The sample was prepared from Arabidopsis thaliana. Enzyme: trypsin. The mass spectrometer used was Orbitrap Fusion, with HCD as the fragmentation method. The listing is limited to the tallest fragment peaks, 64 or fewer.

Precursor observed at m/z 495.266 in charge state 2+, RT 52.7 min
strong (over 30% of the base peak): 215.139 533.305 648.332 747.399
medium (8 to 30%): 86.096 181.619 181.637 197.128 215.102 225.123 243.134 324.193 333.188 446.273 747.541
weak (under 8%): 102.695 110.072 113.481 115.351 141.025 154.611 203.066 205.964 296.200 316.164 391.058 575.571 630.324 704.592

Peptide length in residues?
Peptide length = 9 residues.

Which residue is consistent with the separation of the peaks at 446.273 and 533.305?
Taking the difference yields 87.032, in agreement with serine (S), residue mass 87.032.

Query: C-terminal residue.
Arginine, R.

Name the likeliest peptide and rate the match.
1) ELVDSITGR [0.99]

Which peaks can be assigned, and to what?
86.096  imm(L/I)
203.066  internal DS
215.102  internal VD
215.139  a2
225.123  b2-H2O
243.134  b2
316.164  y3-NH3
324.193  b3-H2O
333.188  y3
446.273  y4
533.305  y5
630.324  y6-H2O
648.332  y6
747.399  y7

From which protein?
peptidyl-tRNA hydrolase (At4g32900, F4JV77), residues 181 to 189.